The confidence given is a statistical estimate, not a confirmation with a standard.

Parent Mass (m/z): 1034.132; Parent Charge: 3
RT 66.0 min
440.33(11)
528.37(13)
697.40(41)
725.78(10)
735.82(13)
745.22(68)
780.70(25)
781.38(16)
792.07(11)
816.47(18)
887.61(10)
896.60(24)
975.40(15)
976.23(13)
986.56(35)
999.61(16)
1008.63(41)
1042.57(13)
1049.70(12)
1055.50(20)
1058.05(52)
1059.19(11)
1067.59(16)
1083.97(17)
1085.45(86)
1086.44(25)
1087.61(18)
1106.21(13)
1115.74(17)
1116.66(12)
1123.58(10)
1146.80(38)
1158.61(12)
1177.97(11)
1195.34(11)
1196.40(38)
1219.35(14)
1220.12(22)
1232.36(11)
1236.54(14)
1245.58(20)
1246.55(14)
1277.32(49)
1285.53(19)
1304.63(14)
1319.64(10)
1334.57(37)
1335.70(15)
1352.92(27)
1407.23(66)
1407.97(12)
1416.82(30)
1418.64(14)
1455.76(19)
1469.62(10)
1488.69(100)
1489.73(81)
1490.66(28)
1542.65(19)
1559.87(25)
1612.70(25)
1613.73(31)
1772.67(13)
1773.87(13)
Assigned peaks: 697.40 y6 | 1042.57 y9 | 1304.63 y11 | 1488.69 y13 | 745.22 y13(2+) | 1559.87 y14 | 780.70 y14(2+) | 1008.63 y18(2+) | 1058.05 y19(2+) | 1115.74 y20(2+) | 1277.32 y22(2+) | 1334.57 y23(2+) | 986.56 b7 | 1085.45 b8 | 1612.70 b13 | 999.61 y18-H2O(2+) | 1407.23 y24-H2O(2+) | 735.82 b11(2+) or y13-H2O(2+) | 1086.44 b8 13C | 1489.73 y13 13C
Likeliest peptide: K(+27.99)LYDYC(+57.02)DVPQC(+57.02)AAPSFDC(+57.02)GKPQVEPK (prob. 15%); (+27.99)-KLYDYC(+57.02)DVPQC(+57.02)AAPSFDC(+57.02)GKPQVEPK (prob. 15%)
Positional isomers that this scan does not fully resolve.
Precursor neutral mass: 3099.374 Da

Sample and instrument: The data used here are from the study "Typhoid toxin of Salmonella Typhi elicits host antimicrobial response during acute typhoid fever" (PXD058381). The sample originates from Homo sapiens. Sample details: material: blood plasma, immunodepleted of 14 abundant proteins. The proteins underwent trypsin digestion. MS/MS on LTQ Orbitrap Elite, fragmentation by CID. The fragment scans are low resolution (about ±0.5 m/z).